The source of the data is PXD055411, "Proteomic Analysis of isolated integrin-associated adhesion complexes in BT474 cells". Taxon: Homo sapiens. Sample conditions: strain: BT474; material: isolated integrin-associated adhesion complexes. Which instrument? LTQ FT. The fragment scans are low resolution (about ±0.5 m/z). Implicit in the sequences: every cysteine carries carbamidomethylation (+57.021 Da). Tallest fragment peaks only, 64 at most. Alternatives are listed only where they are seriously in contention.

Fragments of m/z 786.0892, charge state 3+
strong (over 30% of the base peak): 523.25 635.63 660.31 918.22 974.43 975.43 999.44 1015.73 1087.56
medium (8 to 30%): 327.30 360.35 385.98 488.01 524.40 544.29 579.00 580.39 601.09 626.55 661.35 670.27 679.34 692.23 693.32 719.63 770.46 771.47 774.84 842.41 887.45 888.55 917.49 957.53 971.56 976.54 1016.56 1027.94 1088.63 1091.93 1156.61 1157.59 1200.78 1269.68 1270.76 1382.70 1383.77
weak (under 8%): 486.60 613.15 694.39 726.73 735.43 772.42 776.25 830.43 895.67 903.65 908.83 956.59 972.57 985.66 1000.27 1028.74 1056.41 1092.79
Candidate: unidentified
Observed mass: 2355.246 Da